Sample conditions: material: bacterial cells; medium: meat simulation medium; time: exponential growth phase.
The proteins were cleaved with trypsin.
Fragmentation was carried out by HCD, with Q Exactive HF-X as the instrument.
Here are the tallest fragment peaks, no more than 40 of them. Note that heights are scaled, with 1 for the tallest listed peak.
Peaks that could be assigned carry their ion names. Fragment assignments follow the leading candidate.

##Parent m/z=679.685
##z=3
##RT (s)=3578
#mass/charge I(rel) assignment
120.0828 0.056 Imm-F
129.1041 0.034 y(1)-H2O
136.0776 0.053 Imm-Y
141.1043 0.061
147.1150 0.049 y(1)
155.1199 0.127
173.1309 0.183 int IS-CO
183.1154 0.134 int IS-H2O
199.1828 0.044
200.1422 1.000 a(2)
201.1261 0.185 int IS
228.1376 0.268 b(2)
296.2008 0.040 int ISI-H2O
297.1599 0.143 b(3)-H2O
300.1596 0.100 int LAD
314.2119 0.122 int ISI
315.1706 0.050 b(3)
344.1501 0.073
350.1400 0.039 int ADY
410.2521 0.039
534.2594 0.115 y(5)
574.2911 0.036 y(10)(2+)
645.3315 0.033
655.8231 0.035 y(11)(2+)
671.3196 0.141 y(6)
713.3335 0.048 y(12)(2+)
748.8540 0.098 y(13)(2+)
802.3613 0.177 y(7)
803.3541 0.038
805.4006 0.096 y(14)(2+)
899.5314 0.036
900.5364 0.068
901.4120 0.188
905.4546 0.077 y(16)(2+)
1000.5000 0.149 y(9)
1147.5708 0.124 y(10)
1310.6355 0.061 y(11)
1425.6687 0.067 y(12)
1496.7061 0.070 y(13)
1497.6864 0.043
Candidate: NISILADYFVVMHGNSEK
P(correct): 99%
Modified residues: none; Calculated mass: 2036.0037 Da; Matched intensity: 83%; Bond coverage: 12 of 17; From protein: Ribosomal silencing factor RsfS (rsfS, A0A4R9CG35); Organism: Carnobacterium divergens; Neutral mass: 2036.033 Da; Stretches of unproven order: N1-I2, G14-E17